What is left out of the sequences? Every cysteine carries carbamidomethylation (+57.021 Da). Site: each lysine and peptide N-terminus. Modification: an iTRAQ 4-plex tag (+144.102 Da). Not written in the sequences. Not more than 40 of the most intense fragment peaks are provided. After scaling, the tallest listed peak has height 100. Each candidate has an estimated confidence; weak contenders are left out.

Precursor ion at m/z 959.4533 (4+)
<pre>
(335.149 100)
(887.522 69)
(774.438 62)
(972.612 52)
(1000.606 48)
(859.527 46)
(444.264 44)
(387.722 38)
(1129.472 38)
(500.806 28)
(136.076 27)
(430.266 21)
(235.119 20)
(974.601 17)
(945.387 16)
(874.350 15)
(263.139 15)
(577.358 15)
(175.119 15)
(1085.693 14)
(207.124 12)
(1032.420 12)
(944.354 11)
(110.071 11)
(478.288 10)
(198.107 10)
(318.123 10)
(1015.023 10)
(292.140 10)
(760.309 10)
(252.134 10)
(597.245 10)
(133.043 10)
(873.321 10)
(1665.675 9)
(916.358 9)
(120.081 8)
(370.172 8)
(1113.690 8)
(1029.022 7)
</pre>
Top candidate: RPYGVGLLIAGYDDMGPHIFQTCPSANYFDCR
Assignment confidence: good, 90%
Elemental formula: C168[13C]3H252N45[15N]O49S3
Matched intensity: 85%
From protein: Proteasome subunit alpha type-1 (Psma1, Q9R1P4)
Protein positions: 126-157
Protein's organism: Mus musculus
Measured neutral mass: 3833.784 Da
Fragment assignments: 110.071 is H immonium | 120.081 is F immonium | 133.043 is C(cam) immonium | 136.076 is Y immonium | 175.119 is y1 | 207.124 is int. PH-CO | 235.119 is int. PH | 292.140 is int. GPH | 318.123 is y2-NH3 | 335.149 is y2 | 370.172 is int. PSAN | 387.722 is b6^2 | 444.264 is b7^2 | 500.806 is b8^2 | 597.245 is y4 | 760.309 is y5 | 774.438 is b6 | 859.527 is a7 | 874.350 is y6 | 887.522 is b7 | 945.387 is y7 | 972.612 is a8 | 1000.606 is b8 | 1029.022 is b18^2 | 1032.420 is y8 | 1085.693 is a9 | 1113.690 is b9 | 1129.472 is y9 | 1665.675 is y13

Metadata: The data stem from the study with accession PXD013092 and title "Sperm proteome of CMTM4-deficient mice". Species sampled: Mus musculus. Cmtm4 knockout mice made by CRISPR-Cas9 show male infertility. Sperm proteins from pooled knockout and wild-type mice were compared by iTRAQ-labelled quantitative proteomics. The enzyme used for digestion was trypsin. These spectra were measured on Q Exactive.